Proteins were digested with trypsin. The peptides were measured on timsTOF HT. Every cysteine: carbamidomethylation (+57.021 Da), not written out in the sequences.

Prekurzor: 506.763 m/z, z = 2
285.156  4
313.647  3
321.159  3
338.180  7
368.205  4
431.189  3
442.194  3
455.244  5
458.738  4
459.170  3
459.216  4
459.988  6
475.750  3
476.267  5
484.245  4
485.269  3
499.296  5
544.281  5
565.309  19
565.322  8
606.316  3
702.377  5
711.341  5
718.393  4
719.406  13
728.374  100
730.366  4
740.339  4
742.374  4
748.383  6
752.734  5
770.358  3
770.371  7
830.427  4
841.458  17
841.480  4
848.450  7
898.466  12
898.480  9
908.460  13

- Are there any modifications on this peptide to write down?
  No, there is none to report.

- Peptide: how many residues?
  Number of residues: 8.

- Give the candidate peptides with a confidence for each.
  NGLYNIYR
Confidence: 0.99

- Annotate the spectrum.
  b3: 285.16
y2-NH3: 321.16
y2: 338.18
b4-NH3: 431.19
y4: 565.31
y5-NH3: 711.34
y5: 728.37
y6: 841.46
y7: 898.48

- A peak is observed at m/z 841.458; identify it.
  The peak at m/z 841.458 is y6: the last 6 residues (LYNIYR), charge 1+.